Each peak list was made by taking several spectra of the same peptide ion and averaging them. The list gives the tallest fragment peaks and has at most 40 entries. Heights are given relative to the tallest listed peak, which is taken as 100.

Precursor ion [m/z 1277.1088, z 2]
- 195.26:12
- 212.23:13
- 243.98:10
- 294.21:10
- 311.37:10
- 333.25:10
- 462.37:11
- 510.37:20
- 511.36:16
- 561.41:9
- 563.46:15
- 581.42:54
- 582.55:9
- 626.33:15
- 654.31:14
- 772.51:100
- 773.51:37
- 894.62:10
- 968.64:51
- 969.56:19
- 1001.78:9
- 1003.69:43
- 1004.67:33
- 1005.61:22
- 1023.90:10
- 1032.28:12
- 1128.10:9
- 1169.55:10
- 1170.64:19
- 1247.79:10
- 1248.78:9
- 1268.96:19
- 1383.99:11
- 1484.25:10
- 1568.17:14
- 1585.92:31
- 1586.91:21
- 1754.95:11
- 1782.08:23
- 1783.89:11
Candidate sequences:
1. HGVSEAPSFQELTSDPVPNVEADK [0.99]
Mods: none
Molecular formula: C110H169N29O41
Calculated mass: 2552.2031 Da
Bond coverage: 11 of 23
Order taken from the database: H1-G2, S4-E5, P7-E11, L12-T13, S14-D15, P16-V17, P18-N19, A22-K24
Ion assignments:
- 772.51: y7
- 581.42: b6
- 968.64: y9
- 773.51: y7 isotope
- 1585.92: b15
- 1782.08: b17
- 1586.91: b15 isotope
- 510.37: b5
- 1170.64: y11
- 969.56: y9 isotope
- 563.46: b6-H2O
- 195.26: b2
- 462.37: y4
- 333.25: y3
- 294.21: b3
- 1169.55: b11
- 894.62: b9-H2O
- 561.41: y5
- 582.55: b6 isotope

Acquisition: Sample organism: Zea mays. Fragmented using HCD. Fragment tolerance: 0.5 m/z.